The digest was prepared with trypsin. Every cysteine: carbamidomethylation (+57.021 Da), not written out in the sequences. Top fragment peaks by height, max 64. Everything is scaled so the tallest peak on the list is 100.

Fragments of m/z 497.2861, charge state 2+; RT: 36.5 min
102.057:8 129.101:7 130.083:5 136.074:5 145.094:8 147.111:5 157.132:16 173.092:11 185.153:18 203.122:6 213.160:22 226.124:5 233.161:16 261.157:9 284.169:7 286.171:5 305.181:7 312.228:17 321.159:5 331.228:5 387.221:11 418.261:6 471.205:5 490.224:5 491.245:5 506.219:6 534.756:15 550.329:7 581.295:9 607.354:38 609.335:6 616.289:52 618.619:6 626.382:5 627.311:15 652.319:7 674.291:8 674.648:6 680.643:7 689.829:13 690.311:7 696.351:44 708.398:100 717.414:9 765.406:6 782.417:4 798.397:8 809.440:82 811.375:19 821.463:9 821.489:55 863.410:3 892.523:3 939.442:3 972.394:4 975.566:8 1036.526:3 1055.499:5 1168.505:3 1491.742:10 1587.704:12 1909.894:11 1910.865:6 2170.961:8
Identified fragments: y4 (550.329); y5 (607.354); y6 (708.398); y7 (821.489); y8 (892.523); b2 (173.092); b3 (286.171); b4 (387.221); y2-NH3 (321.159); immonium Y (136.074)
Candidates: {"TAITGLVYR": "90%"}
Monoisotopic mass: 992.5655 Da
Precursor mass error: -7.9 ppm
Matched intensity: 29%
Bond coverage: 5 of 8
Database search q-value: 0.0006
Neutral mass: 992.558 Da